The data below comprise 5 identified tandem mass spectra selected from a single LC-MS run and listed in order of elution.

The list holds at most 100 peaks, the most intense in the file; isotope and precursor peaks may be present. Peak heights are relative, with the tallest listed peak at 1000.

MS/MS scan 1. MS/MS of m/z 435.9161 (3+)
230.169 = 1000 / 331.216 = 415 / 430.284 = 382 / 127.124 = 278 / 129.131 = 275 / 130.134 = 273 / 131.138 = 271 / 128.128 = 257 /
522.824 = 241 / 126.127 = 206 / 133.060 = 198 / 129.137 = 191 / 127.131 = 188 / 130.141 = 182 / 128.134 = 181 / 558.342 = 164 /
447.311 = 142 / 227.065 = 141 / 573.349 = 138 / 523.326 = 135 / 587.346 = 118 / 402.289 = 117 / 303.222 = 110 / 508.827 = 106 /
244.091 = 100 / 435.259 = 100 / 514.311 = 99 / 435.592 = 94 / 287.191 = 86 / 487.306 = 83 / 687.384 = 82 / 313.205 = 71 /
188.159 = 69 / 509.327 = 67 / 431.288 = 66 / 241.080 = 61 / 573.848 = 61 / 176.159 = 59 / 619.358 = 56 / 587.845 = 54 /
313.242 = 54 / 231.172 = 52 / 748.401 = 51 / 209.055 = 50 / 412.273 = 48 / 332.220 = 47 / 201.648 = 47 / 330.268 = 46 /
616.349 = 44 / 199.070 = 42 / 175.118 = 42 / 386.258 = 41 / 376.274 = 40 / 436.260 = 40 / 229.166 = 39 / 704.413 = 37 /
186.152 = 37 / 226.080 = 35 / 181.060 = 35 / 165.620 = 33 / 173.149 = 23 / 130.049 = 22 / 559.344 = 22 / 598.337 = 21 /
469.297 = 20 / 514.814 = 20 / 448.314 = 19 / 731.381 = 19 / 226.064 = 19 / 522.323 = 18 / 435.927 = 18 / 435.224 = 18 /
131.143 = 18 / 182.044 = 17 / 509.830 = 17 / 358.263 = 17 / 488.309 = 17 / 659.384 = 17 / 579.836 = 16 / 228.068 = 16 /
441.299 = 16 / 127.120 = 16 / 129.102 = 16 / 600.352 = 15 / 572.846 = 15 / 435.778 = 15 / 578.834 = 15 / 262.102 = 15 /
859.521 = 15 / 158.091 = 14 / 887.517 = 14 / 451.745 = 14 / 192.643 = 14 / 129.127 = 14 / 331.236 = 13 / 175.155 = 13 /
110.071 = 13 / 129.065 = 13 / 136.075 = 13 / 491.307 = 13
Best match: [+229.1629]-TVQEK[+229.1629]EN (confidence 99%)
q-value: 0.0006
Fragment annotation:
y(1) 133.060
y(2) 262.102
y(3) 619.358
y(4) 748.401
b(1) 331.216
b(2) 430.284
b(3) 558.342
b(4) 687.384
b(5)(2+) 522.824
b(6)(2+) 587.346
y(2)-H2O 244.091
y(4)-NH3 731.381
b(2)-H2O 412.273
b(5)-NH3(2+) 514.311
b(6)-NH3(2+) 578.834
a(1) 303.222
a(2) 402.289
internal EK[+229.1629]-H2O 469.297
internal EK[+229.1629] 487.306
internal EK[+229.1629]E-H2O 598.337
internal EK[+229.1629]E 616.349
intact tag 230.169
reporter ion 126.127
reporter ion 127.120
reporter ion 127.124
reporter ion 127.131
reporter ion 128.128
reporter ion 128.134
reporter ion 129.127
reporter ion 129.131
reporter ion 129.137
reporter ion 130.134
reporter ion 130.141
reporter ion 131.138
reporter ion 131.143
intact tag M+1 231.172
b(1) M+1 332.220
b(2) M+1 431.288
internal EK[+229.1629] M+1 488.309
b(5)-NH3(2+) M+1 514.814
b(5)(2+) M+1 523.326
b(3) M+1 559.344
b(6)(2+) M+1 587.845

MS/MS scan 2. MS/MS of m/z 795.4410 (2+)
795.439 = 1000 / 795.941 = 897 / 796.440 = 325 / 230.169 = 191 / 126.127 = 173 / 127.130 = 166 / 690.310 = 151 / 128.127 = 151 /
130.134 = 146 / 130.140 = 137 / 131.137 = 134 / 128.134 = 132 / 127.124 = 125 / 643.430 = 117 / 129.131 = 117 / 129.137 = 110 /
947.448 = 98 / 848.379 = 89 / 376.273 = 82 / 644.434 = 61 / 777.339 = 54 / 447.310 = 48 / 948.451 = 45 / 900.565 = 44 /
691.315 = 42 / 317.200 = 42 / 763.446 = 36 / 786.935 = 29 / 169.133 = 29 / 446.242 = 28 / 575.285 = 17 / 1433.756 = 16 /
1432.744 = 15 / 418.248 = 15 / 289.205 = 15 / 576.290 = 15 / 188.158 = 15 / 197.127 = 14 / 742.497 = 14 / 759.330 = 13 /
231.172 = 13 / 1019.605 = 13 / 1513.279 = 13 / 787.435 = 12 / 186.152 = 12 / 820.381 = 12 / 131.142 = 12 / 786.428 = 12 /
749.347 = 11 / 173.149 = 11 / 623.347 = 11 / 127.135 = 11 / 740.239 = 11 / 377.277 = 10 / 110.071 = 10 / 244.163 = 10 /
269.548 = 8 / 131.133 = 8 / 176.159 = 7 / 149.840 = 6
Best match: [+229.1629]-SEEDSAVPVAK[+229.1629] (confidence 99%)
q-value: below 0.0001
Fragment annotation:
y(1) 376.273
y(2) 447.310
y(4) 643.430
y(5) 742.497
y(7) 900.565
b(1) 317.200
b(2) 446.242
b(3) 575.285
b(4) 690.310
b(5) 777.339
b(6) 848.379
b(7) 947.448
b(5)-H2O 759.330
a(1) 289.205
a(2) 418.248
a(5) 749.347
a(6) 820.381
parent-H2O(2+) 786.428
parent(2+) 795.439
internal VP-CO 169.133
internal VP 197.127
intact tag 230.169
reporter ion 126.127
reporter ion 127.124
reporter ion 127.130
reporter ion 127.135
reporter ion 128.127
reporter ion 128.134
reporter ion 129.131
reporter ion 129.137
reporter ion 130.134
reporter ion 130.140
reporter ion 131.133
reporter ion 131.137
reporter ion 131.142
intact tag M+1 231.172
y(1) M+1 377.277
y(4) M+1 644.434
b(4) M+1 691.315
parent(2+) M+1 795.941
parent(2+) M+2 796.440
b(7) M+1 948.451

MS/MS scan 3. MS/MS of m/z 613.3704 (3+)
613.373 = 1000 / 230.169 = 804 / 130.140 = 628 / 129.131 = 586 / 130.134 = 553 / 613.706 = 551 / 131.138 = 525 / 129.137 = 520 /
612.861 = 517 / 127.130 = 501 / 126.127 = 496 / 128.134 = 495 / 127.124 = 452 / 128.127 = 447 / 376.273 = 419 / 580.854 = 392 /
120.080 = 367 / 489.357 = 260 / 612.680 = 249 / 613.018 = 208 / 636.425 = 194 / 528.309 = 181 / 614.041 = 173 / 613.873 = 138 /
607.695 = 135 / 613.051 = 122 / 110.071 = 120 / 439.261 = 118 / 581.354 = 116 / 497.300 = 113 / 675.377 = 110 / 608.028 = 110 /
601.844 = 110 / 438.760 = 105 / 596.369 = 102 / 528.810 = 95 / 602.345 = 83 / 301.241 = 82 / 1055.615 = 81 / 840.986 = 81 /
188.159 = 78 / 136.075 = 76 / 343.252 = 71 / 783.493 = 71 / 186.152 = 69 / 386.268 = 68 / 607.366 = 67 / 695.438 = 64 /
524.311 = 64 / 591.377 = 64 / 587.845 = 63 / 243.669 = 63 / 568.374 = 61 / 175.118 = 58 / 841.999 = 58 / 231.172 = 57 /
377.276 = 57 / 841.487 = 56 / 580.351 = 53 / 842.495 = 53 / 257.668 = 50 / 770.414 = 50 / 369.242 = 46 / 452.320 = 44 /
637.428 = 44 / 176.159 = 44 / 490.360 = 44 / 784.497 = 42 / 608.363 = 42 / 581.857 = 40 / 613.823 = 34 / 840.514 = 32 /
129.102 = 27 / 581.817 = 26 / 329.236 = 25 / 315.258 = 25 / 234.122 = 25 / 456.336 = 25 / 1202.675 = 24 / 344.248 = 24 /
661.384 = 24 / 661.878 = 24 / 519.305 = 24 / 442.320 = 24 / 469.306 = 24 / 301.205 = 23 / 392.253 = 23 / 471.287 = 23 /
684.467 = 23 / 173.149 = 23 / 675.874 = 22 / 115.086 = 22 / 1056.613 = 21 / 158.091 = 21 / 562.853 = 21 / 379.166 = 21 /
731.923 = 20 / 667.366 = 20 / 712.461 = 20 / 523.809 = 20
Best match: [+229.1629]-RQVVAGTNFFIK[+229.1629] (confidence 99%)
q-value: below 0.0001
Fragment annotation:
y(1) 376.273
y(2) 489.357
y(3) 636.425
b(1) 386.268
b(2)(2+) 257.668
b(4) 712.461
b(5) 783.493
b(5)(2+) 392.253
b(6) 840.514
b(7)(2+) 471.287
b(8) 1055.615
b(8)(2+) 528.309
b(9) 1202.675
b(9)(2+) 601.844
b(10)(2+) 675.377
b(11)(2+) 731.923
b(2)-NH3 497.300
b(3)-NH3 596.369
b(4)-NH3 695.438
b(8)-H2O(2+) 519.305
a(4) 684.467
parent-H2O(3+) 607.366
parent-NH3(3+) 607.695
parent(3+) 613.373
F immonium 120.080
intact tag 230.169
reporter ion 126.127
reporter ion 127.124
reporter ion 127.130
reporter ion 128.127
reporter ion 128.134
reporter ion 129.131
reporter ion 129.137
reporter ion 130.134
reporter ion 130.140
reporter ion 131.138
intact tag M+1 231.172
y(1) M+1 377.276
y(2) M+1 490.360
b(8)(2+) M+1 528.810
b(9)(2+) M+1 602.345
parent-NH3(3+) M+1 608.028
parent-NH3(3+) M+2 608.363
parent(3+) M+1 613.706
parent(3+) M+2 614.041
y(3) M+1 637.428
b(10)(2+) M+1 675.874
b(5) M+1 784.497
b(8) M+1 1056.613

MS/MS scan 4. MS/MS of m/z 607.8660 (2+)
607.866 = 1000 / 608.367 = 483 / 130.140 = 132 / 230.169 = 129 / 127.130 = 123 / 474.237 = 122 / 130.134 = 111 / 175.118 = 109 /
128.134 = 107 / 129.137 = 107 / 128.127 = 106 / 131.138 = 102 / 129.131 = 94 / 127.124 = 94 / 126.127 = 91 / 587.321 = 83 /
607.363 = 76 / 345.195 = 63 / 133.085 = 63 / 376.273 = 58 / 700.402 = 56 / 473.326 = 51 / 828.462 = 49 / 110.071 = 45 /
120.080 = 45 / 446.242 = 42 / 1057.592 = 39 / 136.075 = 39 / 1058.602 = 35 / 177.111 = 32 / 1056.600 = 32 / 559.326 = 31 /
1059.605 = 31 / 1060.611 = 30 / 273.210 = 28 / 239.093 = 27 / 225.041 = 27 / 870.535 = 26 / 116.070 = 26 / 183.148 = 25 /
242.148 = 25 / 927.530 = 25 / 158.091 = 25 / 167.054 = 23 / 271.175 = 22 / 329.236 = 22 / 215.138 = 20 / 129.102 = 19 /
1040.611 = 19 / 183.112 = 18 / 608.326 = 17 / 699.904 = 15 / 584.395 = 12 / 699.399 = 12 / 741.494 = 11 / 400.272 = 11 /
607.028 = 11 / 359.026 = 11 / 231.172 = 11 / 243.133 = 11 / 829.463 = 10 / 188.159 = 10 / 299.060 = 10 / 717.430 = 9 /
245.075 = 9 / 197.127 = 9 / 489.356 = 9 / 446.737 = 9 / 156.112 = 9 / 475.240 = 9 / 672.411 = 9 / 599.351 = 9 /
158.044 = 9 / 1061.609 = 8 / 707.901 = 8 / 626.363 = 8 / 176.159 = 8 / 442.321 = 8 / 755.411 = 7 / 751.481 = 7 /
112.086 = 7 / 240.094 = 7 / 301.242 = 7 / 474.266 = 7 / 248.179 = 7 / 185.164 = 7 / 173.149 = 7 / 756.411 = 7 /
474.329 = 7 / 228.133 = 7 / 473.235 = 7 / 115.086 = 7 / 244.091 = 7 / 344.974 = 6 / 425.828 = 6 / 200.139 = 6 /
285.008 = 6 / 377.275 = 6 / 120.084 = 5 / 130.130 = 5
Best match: [+229.1629]-DELLQVLR (confidence 99%)
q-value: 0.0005
Fragment annotation:
y(1) 175.118
y(6) 741.494
y(7) 870.535
b(1) 345.195
b(2) 474.237
b(3) 587.321
b(4) 700.402
b(5) 828.462
b(6) 927.530
b(7) 1040.611
y(1)-NH3 158.091
y(2)-NH3 271.175
a(2) 446.242
a(3) 559.326
a(4) 672.411
parent-NH3(2+) 599.351
parent(2+) 607.866
R-NH3 immonium 112.086
intact tag 230.169
reporter ion 126.127
reporter ion 127.124
reporter ion 127.130
reporter ion 128.127
reporter ion 128.134
reporter ion 129.131
reporter ion 129.137
reporter ion 130.130
reporter ion 130.134
reporter ion 130.140
reporter ion 131.138
intact tag M+1 231.172
b(2) M+1 475.240
parent(2+) M+1 608.367
b(5) M+1 829.463

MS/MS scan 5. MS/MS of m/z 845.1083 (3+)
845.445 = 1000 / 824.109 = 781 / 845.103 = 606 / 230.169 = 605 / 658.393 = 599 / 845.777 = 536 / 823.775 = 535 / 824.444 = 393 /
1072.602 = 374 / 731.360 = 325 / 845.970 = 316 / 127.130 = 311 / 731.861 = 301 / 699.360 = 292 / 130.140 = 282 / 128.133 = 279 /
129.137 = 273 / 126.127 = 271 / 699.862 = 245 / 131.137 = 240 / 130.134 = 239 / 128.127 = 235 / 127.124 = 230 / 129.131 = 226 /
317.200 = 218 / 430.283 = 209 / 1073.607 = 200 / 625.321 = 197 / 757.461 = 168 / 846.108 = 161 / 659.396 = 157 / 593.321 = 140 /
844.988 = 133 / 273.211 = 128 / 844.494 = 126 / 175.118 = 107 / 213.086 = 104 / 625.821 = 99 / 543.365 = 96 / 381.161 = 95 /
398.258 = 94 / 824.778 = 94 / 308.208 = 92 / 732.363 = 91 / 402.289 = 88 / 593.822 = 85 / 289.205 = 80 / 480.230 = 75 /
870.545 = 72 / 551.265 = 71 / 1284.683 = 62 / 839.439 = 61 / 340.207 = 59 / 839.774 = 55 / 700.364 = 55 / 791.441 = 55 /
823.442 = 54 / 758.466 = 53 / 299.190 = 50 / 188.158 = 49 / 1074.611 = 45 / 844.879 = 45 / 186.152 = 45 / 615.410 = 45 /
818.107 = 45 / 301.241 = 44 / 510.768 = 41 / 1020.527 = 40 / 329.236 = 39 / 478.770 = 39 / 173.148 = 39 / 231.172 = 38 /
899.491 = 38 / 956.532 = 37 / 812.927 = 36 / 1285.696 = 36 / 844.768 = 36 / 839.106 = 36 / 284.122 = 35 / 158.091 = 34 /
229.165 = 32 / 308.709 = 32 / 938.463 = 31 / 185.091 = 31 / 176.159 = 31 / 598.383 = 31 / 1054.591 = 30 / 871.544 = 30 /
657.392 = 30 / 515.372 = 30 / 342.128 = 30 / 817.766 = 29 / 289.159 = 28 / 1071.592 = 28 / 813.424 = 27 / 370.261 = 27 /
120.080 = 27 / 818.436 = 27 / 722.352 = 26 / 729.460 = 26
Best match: [+229.1629]-SLLDVISDPDAGTPEDK[+229.1629]M[+15.9949]R (confidence 99%)
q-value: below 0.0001
Fragment annotation:
y(1) 175.118
y(3)(2+) 340.207
y(6) 1020.527
y(6)(2+) 510.768
y(9)(2+) 625.321
y(11)(2+) 731.360
y(15)(2+) 938.463
b(1) 317.200
b(2) 430.283
b(3) 543.365
b(4) 658.393
b(5) 757.461
b(6) 870.545
b(8) 1072.602
b(10) 1284.683
y(1)-NH3 158.091
y(3)-CH4SO 615.410
y(3)-CH4SO(2+) 308.208
y(6)-CH4SO 956.532
y(6)-CH4SO(2+) 478.770
y(9)-CH4SO(2+) 593.321
y(11)-CH4SO(2+) 699.360
y(11)-H2O(2+) 722.352
b(8)-H2O 1054.591
a(1) 289.205
a(2) 402.289
a(3) 515.372
parent-CH4SO(3+) 823.775
parent-H2O(3+) 839.106
parent-NH3(3+) 839.439
parent(3+) 845.103
internal DP-CO 185.091
internal DP 213.086
internal PDA 284.122
internal PED 342.128
intact tag 230.169
reporter ion 126.127
reporter ion 127.124
reporter ion 127.130
reporter ion 128.127
reporter ion 128.133
reporter ion 129.131
reporter ion 129.137
reporter ion 130.134
reporter ion 130.140
reporter ion 131.137
intact tag M+1 231.172
y(3)-CH4SO(2+) M+1 308.709
y(9)-CH4SO(2+) M+1 593.822
y(9)(2+) M+1 625.821
b(4) M+1 659.396
y(11)-CH4SO(2+) M+1 699.862
y(11)-CH4SO(2+) M+2 700.364
y(11)(2+) M+1 731.861
y(11)(2+) M+2 732.363
b(5) M+1 758.466
parent-CH4SO(3+) M+1 824.109
parent-CH4SO(3+) M+2 824.444
parent-CH4SO(3+) M+3 824.778
parent-NH3(3+) M+1 839.774
parent(3+) M+1 845.445
parent(3+) M+2 845.777
parent(3+) M+3 846.108
b(6) M+1 871.544
b(8) M+1 1073.607
b(8) M+2 1074.611
b(10) M+1 1285.696

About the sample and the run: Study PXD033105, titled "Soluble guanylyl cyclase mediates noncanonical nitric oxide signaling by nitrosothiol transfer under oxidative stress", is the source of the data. The study's record names Mus musculus and Rattus norvegicus. Digestion of the proteins employed trypsin. Instrument: Q Exactive HF.